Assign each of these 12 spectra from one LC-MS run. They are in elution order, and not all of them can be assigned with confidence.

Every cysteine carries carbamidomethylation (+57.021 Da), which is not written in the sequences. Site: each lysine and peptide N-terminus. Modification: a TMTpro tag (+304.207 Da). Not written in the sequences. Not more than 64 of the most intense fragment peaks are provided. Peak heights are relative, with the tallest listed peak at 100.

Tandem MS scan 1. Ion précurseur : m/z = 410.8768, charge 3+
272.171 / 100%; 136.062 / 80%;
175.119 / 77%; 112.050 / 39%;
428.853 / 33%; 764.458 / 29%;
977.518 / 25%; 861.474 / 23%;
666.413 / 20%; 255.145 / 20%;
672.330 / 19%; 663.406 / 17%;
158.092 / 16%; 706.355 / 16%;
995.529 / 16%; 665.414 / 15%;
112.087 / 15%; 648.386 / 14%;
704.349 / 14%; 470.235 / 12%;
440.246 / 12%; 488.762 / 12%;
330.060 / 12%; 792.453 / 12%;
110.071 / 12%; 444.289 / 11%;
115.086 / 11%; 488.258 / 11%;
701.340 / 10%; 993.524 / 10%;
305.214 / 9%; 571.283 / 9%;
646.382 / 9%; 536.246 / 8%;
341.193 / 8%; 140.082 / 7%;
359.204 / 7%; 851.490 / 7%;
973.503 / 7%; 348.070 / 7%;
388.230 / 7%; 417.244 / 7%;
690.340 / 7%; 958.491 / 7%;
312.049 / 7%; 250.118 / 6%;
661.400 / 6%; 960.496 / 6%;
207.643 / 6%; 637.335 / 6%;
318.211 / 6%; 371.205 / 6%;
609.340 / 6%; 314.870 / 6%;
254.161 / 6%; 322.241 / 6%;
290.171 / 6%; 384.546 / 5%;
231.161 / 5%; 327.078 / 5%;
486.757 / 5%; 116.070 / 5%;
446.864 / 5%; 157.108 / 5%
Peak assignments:
y1 175.119
y2 272.171
b1++ 231.161
b3 663.406
b4 792.453
y1-H2O 157.108
y1-NH3 158.092
y2-H2O 254.161
y2-NH3 255.145
y3-H3PO4 341.193
y4-H3PO4 470.235
y5-H3PO4 571.283
y6-H3PO4 672.330
b3-NH3 646.382
b5-H3PO4 861.474
a4 764.458
imm. R-NH3 112.087
cleaved tag 305.214
Peptide candidates:
* RTTES[Phospho]PR (very high, 99%)

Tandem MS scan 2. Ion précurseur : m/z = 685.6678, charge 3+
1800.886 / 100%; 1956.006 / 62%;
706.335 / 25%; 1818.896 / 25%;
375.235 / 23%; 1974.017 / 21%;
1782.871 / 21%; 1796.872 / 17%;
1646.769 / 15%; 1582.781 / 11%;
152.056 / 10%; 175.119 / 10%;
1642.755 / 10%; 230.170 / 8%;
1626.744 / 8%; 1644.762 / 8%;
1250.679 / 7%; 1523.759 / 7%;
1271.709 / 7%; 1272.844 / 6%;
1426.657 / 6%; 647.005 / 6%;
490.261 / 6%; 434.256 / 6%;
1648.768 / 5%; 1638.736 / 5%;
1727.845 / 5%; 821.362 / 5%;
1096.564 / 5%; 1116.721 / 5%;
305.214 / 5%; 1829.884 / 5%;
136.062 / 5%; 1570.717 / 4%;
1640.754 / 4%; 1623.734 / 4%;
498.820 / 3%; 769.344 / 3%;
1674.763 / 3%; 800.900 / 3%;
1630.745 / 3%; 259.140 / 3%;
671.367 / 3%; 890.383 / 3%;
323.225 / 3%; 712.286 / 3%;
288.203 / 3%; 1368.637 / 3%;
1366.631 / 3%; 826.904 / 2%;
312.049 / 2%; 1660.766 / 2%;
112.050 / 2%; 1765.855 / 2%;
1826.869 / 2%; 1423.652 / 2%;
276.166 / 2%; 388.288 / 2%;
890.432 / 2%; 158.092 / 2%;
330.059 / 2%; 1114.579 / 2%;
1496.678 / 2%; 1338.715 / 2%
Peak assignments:
y1 175.119
y2 276.166
y3 375.235
y4 490.261
y6 706.335
y7 821.362
b1 434.256
y1-NH3 158.092
y2-NH3 259.140
y8-H3PO4 890.383
y12-H3PO4 1523.759
b8-H3PO4 1338.715
b10-H3PO4 1582.781
cleaved tag 305.214
Peptide candidates:
* EGGSKS[Phospho]DSEDVTR (moderate, 80%)
* EGGS[Phospho]KSDSEDVTR (very low, 15%)

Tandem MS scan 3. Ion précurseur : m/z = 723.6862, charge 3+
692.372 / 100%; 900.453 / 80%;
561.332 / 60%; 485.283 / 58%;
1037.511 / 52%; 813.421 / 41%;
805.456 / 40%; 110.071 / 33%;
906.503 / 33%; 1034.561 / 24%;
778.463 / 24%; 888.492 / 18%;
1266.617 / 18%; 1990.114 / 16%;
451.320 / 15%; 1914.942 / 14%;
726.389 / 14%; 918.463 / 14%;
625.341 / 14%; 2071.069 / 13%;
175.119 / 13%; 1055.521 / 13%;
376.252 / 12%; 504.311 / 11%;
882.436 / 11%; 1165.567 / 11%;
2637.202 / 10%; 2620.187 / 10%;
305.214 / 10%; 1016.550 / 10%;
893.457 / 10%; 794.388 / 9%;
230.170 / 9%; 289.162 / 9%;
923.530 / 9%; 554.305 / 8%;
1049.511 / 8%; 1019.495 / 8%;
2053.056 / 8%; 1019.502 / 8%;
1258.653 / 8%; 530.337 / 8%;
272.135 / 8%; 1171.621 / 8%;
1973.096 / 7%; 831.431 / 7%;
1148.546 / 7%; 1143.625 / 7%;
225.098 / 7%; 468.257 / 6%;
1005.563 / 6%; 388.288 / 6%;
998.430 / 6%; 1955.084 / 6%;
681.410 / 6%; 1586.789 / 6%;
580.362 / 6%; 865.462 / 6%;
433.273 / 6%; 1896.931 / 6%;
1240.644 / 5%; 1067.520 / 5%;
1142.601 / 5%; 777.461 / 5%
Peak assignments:
y1 175.119
y2 289.162
y4 485.283
y9 998.430
b1 376.252
b2 433.273
b3 504.311
b4 561.332
b5 692.372
b6 805.456
b7 906.503
b8 1034.561
b9 1171.621
b10 1258.653
y2-NH3 272.135
y4-NH3 468.257
y5-H3PO4 554.305
y6-H3PO4 625.341
y7-H3PO4 726.389
y8-H3PO4 813.421
y9-H3PO4 900.453
y10-H3PO4 1037.511
y11-H3PO4 1165.567
y12-H3PO4 1266.617
b7-H2O 888.492
b8-H2O 1016.550
b10-H2O 1240.644
b14-H3PO4 1586.789
a6 777.461
a9 1143.625
int HS 225.098
imm. H 110.071
cleaved tag 305.214
Peptide candidates:
* AGAGMITQHSSTAS[Phospho]PVNR (very high, 99%)

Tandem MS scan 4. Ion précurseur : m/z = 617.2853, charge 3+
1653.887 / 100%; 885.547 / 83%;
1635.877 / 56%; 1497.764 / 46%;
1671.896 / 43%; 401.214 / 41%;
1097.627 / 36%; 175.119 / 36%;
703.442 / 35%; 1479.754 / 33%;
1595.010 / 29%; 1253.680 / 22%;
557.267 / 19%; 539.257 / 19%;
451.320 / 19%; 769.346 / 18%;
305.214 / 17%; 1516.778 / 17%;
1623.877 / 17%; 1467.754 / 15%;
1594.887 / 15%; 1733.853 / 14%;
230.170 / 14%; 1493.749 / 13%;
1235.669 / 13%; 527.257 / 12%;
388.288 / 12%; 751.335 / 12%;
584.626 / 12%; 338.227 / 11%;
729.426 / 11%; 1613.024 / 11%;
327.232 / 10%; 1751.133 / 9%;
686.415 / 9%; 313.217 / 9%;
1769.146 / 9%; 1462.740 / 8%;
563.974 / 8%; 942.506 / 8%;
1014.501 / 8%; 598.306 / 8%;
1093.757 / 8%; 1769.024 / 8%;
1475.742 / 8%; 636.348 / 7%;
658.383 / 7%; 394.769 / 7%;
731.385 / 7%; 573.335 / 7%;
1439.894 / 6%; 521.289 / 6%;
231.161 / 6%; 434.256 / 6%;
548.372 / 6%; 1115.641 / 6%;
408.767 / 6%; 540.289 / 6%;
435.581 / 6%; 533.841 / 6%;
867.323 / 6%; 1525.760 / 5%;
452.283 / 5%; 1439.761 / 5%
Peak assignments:
y1 175.119
y3 401.214
y7 867.323
b1++ 231.161
b3 703.442
b4++ 408.767
b7++ 598.306
y5-H3PO4 557.267
y7-H3PO4 769.346
b3-NH3 686.415
b5-H3PO4 885.547
b7-H3PO4 1097.627
precursor-H3PO4+++ 584.626
cleaved tag 305.214
Peptide candidates:
* RLEIS[Phospho]PDSS[Phospho]PER (high, 90%)
* RLEIS[Phospho]PDS[Phospho]SPER (very low, 5%)

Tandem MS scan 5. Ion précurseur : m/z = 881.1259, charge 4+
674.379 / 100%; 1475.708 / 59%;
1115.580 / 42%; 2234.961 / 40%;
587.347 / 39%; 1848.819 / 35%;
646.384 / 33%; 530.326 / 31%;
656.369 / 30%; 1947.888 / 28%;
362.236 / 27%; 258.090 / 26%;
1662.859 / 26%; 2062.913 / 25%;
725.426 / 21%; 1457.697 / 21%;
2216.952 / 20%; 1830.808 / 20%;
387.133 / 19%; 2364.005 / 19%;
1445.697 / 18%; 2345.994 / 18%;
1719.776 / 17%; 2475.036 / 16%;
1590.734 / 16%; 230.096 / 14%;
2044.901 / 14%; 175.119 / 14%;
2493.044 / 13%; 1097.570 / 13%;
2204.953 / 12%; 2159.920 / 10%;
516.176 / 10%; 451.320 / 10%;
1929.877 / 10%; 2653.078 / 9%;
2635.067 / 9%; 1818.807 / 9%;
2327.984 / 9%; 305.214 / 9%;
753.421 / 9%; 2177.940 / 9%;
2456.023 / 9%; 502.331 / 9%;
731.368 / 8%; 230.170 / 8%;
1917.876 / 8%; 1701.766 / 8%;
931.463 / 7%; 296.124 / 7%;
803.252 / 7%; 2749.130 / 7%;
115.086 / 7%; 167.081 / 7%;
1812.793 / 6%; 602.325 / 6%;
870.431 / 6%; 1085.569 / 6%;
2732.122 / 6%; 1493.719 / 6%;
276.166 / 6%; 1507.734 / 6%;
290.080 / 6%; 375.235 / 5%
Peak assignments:
y1 175.119
y2 276.166
y3 375.235
b1 362.236
b3 530.326
b4 587.347
b5 674.379
b7 931.463
y6-H3PO4 602.325
y7-H3PO4 731.368
y10-H3PO4 1115.580
y14-H3PO4 1475.708
y15-H3PO4 1590.734
y16-H3PO4 1719.776
y17-H3PO4 1848.819
y18-H3PO4 1947.888
y19-H3PO4 2062.913
y20-H3PO4 2177.940
y21-H3PO4 2234.961
y22-H3PO4 2364.005
y23-H3PO4 2493.044
y24-H3PO4 2653.078
b5-H2O 656.369
b6-H2O 753.421
a3 502.331
a5 646.384
int PC-CO 230.096
int PC 258.090
int CE 290.080
int PCE 387.133
int PCEE 516.176
cleaved tag 305.214
Peptide candidates:
* GPAGSPCEEGDDVEEDGTSDLRDEASS[Phospho]VTR (low, 55%)
* GPAGSPCEEGDDVEEDGTSDLRDEAS[Phospho]SVTR (low, 40%)

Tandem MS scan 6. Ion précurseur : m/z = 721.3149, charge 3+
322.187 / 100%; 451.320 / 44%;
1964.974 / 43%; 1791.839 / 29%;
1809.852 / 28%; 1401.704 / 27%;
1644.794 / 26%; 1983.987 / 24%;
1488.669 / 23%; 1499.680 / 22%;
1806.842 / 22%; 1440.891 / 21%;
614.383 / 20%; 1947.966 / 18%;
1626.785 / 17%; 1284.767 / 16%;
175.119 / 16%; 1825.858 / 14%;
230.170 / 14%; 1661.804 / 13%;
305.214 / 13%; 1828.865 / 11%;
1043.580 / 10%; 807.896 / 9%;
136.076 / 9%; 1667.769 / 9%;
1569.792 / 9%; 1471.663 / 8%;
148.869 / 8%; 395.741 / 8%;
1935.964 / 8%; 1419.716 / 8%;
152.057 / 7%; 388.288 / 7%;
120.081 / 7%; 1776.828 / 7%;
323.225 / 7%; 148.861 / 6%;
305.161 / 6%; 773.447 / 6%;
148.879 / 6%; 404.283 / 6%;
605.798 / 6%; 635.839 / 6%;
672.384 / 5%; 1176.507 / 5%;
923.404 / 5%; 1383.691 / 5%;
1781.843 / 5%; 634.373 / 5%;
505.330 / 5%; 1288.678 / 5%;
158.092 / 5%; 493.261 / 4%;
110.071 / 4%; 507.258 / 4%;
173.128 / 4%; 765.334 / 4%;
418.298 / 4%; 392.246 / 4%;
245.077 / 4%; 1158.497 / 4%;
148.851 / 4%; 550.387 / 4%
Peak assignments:
y1 175.119
y2 322.187
b1 392.246
b2 505.330
b3 634.373
b4++ 395.741
y1-NH3 158.092
y2-NH3 305.161
y7-H3PO4 765.334
y9-H3PO4 923.404
b4-NH3 773.447
b7-H3PO4 1043.580
b8-H2O++ 605.798
b11-H3PO4 1499.680
imm. F 120.081
cleaved tag 305.214
Peptide candidates:
* SLERPSS[Phospho]SAS[Phospho]MAGDFR (low, 45%)
* SLERPSS[Phospho]S[Phospho]ASMAGDFR (very low, 20%)
* SLERPS[Phospho]SSAS[Phospho]MAGDFR (very low, 20%)
* SLERPS[Phospho]SS[Phospho]ASMAGDFR (very low, 10%)

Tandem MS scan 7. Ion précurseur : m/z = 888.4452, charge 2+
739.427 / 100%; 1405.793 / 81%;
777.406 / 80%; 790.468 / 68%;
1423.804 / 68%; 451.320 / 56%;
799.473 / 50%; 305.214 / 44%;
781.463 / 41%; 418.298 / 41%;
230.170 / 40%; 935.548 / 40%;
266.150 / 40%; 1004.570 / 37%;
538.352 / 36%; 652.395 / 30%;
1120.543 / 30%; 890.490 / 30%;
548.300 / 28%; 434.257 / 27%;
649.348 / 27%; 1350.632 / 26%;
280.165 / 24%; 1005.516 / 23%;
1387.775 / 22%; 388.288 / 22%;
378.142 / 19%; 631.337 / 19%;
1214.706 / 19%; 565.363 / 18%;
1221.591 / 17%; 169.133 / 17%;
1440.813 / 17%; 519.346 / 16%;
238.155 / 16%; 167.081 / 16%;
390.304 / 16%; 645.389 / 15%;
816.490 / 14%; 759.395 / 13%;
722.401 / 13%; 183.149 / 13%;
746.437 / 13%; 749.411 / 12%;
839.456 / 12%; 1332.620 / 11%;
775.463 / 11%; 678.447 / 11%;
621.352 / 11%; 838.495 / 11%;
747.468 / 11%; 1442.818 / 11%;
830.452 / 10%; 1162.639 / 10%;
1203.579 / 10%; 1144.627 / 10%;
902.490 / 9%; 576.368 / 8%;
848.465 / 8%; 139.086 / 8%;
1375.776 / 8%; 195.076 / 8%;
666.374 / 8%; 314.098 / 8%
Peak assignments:
y1 451.320
y2 565.363
y3 678.447
b1 418.298
b2 519.346
b3 576.368
y4-H3PO4 747.468
y6-H3PO4 935.548
b4-H3PO4 645.389
b5-H3PO4 746.437
a1 390.304
precursor-H3PO4++ 839.456
cleaved tag 305.214
Peptide candidates:
* LTGS[Phospho]TSS[Phospho]LNK (moderate, 75%)
* LTGS[Phospho]TS[Phospho]SLNK (very low, 15%)

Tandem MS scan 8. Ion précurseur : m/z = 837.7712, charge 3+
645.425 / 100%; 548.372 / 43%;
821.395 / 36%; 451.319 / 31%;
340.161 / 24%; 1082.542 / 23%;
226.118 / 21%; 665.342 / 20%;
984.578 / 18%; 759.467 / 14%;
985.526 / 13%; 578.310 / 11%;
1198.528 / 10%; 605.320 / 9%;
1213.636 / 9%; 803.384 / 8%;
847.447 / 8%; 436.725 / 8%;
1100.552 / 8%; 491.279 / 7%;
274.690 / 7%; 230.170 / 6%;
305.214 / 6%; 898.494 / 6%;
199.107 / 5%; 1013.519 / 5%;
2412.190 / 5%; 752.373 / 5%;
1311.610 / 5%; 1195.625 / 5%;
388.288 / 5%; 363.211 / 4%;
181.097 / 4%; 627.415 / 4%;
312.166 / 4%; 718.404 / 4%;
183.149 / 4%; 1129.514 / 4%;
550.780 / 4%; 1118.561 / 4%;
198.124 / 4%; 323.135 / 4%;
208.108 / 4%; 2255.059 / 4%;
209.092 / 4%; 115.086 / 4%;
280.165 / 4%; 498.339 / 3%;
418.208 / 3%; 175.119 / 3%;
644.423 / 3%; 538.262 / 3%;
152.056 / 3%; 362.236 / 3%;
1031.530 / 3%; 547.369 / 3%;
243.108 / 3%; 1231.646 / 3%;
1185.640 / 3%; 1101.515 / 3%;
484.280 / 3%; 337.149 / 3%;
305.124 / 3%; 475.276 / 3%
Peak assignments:
y1 451.319
y2 548.372
y2++ 274.690
y3 645.425
y4 759.467
y6 984.578
b1 362.236
b2 491.279
b3 578.310
b4 665.342
b5 752.373
b8 1129.514
y3-H2O 627.415
y6-NH3++ 484.280
b6-H3PO4 821.395
b8-H3PO4 1031.530
b9-H3PO4 1118.561
b9-H2O 1198.528
b10-H3PO4 1231.646
b10-H2O 1311.610
a8 1101.515
int PT-H2O 181.097
int PQ-CO 198.124
int PT 199.107
int PQ 226.118
int QN 243.108
int PQN 340.161
int PTPQN 538.262
cleaved tag 305.214
Peptide candidates:
* GESSSS[Phospho]PISLPTPQNPPK (very high, 98%)

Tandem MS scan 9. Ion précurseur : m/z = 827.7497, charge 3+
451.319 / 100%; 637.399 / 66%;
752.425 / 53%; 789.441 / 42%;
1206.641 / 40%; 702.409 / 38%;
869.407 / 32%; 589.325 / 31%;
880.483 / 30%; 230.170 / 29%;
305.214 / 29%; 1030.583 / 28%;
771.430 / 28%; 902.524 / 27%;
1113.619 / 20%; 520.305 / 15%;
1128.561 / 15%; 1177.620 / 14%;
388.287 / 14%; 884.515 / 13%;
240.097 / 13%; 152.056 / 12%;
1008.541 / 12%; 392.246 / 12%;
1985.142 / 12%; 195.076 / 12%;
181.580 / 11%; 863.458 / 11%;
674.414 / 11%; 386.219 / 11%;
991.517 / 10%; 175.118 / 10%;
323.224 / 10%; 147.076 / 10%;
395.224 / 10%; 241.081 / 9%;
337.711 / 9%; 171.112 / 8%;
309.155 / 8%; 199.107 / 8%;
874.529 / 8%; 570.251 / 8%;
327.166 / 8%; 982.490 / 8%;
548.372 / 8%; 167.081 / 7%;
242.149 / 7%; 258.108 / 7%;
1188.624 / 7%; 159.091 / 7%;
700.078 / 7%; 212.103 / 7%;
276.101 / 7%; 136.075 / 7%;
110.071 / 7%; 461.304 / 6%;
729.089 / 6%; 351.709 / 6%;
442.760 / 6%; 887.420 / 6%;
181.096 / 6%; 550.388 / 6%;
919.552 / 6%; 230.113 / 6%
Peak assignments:
y1 451.319
y2 637.399
y3 752.425
y4 880.483
y5 1008.541
y7 1206.641
b1 392.246
b2 520.305
b5 887.420
b7 1128.561
y4-NH3 863.458
y5-NH3 991.517
y7-H2O 1188.624
b3-H3PO4 589.325
b4-H3PO4 702.409
b5-H3PO4 789.441
b5-H2O 869.407
b6-H3PO4 902.524
b6-H2O 982.490
b7-H3PO4 1030.583
b8-H3PO4 1177.620
int PT-CO 171.112
int PT-H2O 181.096
int PT 199.107
int TQ-H2O 212.103
int TQ 230.113
int LQ 242.149
int QM[Oxidation] 276.101
int PTQ-H2O 309.155
int PTQ 327.166
int PTQQD 570.251
imm. W 159.091
cleaved tag 305.214
Peptide candidates:
* SQS[Phospho]LSLQM[Oxidation]PTQQDWK (very high, 99%)

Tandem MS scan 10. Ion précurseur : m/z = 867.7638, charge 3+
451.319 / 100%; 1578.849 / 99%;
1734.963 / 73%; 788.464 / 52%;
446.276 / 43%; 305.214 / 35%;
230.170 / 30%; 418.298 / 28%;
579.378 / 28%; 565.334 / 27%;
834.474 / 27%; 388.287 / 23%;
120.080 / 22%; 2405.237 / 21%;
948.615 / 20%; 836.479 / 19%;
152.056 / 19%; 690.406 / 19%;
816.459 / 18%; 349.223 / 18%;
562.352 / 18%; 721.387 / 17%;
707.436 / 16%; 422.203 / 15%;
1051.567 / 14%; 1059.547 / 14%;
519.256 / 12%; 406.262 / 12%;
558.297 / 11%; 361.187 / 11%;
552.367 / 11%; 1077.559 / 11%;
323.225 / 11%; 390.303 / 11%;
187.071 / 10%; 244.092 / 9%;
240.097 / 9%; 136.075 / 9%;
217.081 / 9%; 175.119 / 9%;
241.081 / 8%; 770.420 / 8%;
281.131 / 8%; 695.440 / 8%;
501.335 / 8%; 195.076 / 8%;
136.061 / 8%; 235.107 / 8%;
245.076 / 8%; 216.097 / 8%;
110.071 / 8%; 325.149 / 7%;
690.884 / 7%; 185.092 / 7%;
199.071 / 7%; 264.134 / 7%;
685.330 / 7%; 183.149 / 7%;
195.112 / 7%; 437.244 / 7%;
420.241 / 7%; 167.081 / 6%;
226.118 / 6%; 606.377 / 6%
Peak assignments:
y1 451.319
y2 579.378
y3 707.436
y4 836.479
y6 1051.567
b1 418.298
b2 565.334
y2-NH3 562.352
y3-NH3 690.406
b2-CH4SO 501.335
b4-H3PO4 721.387
b5-H3PO4 834.474
b8-H3PO4 1077.559
a1 390.303
int GEG 244.092
imm. F 120.080
cleaved tag 305.214
Peptide candidates:
* IM[Oxidation]SS[Phospho]IGEGIDFSQEQQK (low, 60%)
* IM[Oxidation]S[Phospho]SIGEGIDFSQEQQK (low, 40%)

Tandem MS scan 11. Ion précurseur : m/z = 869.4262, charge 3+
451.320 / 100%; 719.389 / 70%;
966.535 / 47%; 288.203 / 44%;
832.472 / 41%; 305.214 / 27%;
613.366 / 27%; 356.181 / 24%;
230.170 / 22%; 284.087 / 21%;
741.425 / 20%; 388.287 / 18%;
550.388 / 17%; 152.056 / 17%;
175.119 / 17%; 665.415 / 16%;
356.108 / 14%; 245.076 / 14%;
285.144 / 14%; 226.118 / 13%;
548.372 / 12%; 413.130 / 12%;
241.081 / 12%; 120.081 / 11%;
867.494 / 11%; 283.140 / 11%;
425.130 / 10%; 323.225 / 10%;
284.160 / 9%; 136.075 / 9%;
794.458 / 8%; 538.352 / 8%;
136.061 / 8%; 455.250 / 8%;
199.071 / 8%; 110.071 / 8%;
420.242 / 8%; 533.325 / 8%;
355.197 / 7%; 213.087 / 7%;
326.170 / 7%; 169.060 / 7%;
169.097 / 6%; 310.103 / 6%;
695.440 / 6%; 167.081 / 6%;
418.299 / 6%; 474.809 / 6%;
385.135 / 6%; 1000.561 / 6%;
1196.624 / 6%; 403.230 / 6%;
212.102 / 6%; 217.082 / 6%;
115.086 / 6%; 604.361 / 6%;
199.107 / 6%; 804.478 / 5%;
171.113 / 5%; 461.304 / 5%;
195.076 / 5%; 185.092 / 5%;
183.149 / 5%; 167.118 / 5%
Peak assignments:
y1 175.119
y2 288.203
y3 403.230
y5 613.366
y7 741.425
y9 966.535
y11 1196.624
b1 420.242
b2 533.325
b3 604.361
b4 719.389
b5 832.472
b7 1000.561
a5 804.478
int PAG 226.118
int PQG 283.140
int DLP 326.170
cleaved tag 305.214
Peptide candidates:
* DLADLPAGGS[Phospho]ETEPQGAPIDLR (high, 95%)

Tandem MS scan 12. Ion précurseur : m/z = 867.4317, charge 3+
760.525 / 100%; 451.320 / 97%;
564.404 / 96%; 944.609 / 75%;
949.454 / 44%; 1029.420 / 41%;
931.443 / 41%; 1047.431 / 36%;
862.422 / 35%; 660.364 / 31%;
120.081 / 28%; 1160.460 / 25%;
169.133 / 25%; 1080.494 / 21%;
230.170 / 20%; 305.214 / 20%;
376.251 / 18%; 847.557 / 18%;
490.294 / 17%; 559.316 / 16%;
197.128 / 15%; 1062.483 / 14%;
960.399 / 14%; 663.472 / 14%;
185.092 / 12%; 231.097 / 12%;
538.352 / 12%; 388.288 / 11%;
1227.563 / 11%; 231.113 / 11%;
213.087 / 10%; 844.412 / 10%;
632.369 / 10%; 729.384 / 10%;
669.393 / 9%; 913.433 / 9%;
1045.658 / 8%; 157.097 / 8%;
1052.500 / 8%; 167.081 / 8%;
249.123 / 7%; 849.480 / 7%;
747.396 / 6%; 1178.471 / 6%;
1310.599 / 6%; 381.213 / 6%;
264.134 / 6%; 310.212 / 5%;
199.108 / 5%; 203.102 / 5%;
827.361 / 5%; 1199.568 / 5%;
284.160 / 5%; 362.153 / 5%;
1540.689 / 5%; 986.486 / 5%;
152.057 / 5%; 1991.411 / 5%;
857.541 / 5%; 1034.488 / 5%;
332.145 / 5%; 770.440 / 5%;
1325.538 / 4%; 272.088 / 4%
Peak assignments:
y1 451.320
y2 564.404
y3 663.472
y4 760.525
y5 847.557
y6 944.609
y7 1045.658
b1 376.251
b2 490.294
b6 960.399
b7 1047.431
b8 1178.471
b9 1325.538
b3-H3PO4 559.316
b4-H3PO4 660.364
b5-H3PO4 747.396
b5-H2O 827.361
b6-H3PO4 862.422
b7-H3PO4 949.454
b7-H2O 1029.420
b8-H3PO4 1080.494
b8-H2O 1160.460
b9-H3PO4 1227.563
int PS-CO 157.097
int PS-H2O 167.081
int PV-CO 169.133
int PS 185.092
int PV 197.128
int TP 199.108
int TE-CO 203.102
int TE-H2O 213.087
int TE 231.097
int FT-H2O 231.113
int FT 249.123
int SPV 284.160
int PVL 310.212
int TET 332.145
int PSPV 381.213
imm. F 120.081
cleaved tag 305.214
Peptide candidates:
* ANS[Phospho]TSDSMFTETPSPVLK (high, 90%)
* ANST[Phospho]SDSMFTETPSPVLK (very low, 5%)

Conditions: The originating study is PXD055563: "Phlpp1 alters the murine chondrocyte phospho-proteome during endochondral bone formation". The sample originates from Mus musculus. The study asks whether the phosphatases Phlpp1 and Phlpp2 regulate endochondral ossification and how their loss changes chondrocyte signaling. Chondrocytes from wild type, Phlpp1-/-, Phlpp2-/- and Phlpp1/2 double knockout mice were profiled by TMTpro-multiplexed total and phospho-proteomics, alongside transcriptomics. Sample details: material: chondrocytes; extract: phosphopeptide enriched (Fe-NTA); fraction: 09. For digestion, trypsin was used. The experiment used Orbitrap Fusion Lumos as its mass spectrometer.